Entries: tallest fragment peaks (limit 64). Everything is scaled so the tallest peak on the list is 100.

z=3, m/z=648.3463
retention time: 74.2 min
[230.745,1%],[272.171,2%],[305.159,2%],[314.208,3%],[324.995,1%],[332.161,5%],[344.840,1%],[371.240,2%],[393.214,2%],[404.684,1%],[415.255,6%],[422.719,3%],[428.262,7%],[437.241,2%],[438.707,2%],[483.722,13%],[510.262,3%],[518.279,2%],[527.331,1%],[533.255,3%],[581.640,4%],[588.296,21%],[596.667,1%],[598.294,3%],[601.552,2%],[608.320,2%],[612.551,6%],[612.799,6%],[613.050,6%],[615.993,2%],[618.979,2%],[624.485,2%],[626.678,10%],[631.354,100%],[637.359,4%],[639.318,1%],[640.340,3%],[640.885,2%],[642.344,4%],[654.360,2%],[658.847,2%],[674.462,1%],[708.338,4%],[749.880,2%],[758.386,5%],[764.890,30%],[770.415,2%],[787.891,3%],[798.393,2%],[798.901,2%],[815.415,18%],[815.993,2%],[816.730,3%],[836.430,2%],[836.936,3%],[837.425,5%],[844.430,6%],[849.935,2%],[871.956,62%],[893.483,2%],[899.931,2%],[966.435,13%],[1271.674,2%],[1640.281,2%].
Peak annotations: 272.171: y2; 314.208: b3; 371.240: y3; 415.255: b4; 428.262: y4; 527.331: y5; 581.640: y16(3+); 642.344: prec-H2O(3+); 764.890: y14(2+); 770.415: y7; 815.415: y15(2+); 871.956: y16(2+)
Possible peptides: {"TVITPDPNLSIDQVGVPR with a sodium ion in place of a proton (+21.982 Da) (unlocalised)": 0.40}
Neutral mass: 1942.017 Da

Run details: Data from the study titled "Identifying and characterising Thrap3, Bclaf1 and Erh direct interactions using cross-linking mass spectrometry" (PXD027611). Sample organism: Mus musculus. Conditions of this sample: strain: mouse embryonic stem cells; material: nuclear extract; treatment: DSSO cross-linking; extract: anti-ARID1A immunoprecipitation, high-pH reversed-phase fractionated. Enzyme: trypsin. How were the spectra acquired? On Orbitrap Fusion Lumos, using CID.